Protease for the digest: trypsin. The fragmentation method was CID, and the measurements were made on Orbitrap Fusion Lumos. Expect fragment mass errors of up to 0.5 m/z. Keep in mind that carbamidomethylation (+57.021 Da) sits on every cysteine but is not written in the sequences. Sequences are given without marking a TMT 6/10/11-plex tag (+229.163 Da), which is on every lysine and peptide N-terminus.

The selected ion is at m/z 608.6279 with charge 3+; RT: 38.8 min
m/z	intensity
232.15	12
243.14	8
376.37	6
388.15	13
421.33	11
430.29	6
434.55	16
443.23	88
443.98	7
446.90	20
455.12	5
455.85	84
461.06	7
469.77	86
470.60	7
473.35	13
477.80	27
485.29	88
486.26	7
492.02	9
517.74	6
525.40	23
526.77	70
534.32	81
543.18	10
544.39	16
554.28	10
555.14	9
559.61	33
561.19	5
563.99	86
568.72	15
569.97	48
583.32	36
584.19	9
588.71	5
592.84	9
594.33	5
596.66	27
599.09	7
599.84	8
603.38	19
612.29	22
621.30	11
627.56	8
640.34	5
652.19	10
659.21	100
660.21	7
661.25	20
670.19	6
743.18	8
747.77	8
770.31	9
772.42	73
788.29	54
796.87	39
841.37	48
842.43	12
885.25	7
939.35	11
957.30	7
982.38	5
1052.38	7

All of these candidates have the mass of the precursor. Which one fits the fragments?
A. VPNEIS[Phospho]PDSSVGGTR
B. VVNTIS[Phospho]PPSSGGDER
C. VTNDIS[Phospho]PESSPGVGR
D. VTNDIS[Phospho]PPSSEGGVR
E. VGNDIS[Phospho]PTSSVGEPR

C (VTNDIS[Phospho]PESSPGVGR). In terms of matched b and y ions, the counts are 0 for A, 1 for B, 16 for C, 14 for D and 0 for E.

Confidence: fairly high, 95%
Fragment ions: 659.21 -> y7 or b4 | 443.23 -> y9++ | 485.29 -> y5 | 469.77 -> b7-H3PO4++ | 534.32 -> b8-H3PO4++ or y11-H3PO4++ | 772.42 -> b5 | 526.77 -> y10++ | 788.29 -> y8 | 841.37 -> b6-H3PO4 | 796.87 -> b13++ | 583.32 -> y11++ or b8++ | 477.80 -> y10-H3PO4++ | 661.25 -> b10-H2O++ | 544.39 -> b3 | 388.15 -> y4 | 232.15 -> y2 | 842.43 -> b6-H3PO4 M+1 | 621.30 -> b10-H3PO4++ | 939.35 -> b6 | 554.28 -> y6-H2O | 243.14 -> y5++ | 747.77 -> b13-H3PO4++ or b12++ | 885.25 -> y9 | 1052.38 -> y10 | 486.26 -> y5 M+1 | 430.29 -> b2 | 517.74 -> y10-H2O++